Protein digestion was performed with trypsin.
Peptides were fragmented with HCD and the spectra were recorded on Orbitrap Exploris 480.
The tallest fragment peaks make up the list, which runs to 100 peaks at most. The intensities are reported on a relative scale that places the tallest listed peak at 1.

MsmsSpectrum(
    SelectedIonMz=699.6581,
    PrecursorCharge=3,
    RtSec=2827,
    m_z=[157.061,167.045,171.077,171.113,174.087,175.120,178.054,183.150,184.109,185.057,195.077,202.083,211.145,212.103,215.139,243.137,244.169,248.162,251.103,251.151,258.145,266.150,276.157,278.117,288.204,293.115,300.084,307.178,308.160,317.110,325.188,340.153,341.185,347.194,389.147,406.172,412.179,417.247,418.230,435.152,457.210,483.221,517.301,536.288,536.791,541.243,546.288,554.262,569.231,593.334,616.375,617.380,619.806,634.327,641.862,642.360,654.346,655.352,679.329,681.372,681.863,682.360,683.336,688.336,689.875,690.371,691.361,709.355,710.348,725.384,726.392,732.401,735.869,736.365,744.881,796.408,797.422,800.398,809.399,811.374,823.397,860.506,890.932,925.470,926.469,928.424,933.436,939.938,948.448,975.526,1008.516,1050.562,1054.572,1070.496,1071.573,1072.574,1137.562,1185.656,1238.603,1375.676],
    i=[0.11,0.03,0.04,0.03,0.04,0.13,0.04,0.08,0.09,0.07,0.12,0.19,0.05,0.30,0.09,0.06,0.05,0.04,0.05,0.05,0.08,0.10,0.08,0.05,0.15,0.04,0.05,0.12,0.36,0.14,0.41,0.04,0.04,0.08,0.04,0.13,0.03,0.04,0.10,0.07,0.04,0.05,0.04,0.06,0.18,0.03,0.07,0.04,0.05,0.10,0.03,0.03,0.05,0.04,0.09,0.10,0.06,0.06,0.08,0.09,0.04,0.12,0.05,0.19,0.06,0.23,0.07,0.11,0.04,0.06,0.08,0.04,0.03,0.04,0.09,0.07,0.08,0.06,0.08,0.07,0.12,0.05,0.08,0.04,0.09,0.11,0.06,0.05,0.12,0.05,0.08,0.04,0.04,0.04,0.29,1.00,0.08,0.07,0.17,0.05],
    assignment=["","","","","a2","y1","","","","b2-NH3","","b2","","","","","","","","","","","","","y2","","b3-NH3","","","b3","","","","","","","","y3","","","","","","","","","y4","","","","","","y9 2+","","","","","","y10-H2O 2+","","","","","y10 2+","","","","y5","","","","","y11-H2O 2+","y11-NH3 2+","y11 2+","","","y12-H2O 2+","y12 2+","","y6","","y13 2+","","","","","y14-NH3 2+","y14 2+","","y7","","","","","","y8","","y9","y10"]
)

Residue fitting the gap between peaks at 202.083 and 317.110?
The separation is 115.027, consistent with aspartate (D) at residue mass 115.027.

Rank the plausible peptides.
SNDYELHTEK[Carbamidomethyl]NYEEIR (0.90)

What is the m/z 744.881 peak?
At m/z 744.881 the ion is y11 2+, which denotes the last 11 residues (LHTEKNYEEIR), charge 2+.

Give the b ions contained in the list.
b2 and b3.

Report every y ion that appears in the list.
y1, y2, y3, y4, y5, y6, y7, y8, y9, y10, y11, y12, y13 and y14.